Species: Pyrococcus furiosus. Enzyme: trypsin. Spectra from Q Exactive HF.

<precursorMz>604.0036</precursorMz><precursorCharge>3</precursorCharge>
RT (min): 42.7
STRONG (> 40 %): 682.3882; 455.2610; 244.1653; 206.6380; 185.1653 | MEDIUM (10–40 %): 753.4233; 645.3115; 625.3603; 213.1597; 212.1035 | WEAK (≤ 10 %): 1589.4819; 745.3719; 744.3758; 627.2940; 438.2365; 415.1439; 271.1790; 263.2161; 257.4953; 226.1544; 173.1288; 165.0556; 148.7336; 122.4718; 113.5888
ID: LVETSDVISLAGGLPNPK [high, 90%]
PTMs: none; Mass error: +0.3 ppm; Matched intensity: 65%; Source protein: Aspartate aminotransferase (PF0121, Q8U4G7); Species: Pyrococcus furiosus; Neutral mass: 1808.989 Da; Residues whose order the peaks leave open: L1-V2, E3-D6, I8-L10, G13-L14, P15-N16, P17-K18
Peak assignments: 244.17 y2+ | 455.26 y4+ | 625.36 y6+ | 682.39 y7+ | 753.42 y8+ | 213.16 b2+ | 645.31 b6+ | 744.38 b7+ | 226.15 y2-H2O+ | 438.24 y4-NH3+ | 627.29 b6-H2O+ | 185.17 a2+ | 212.10 internal PN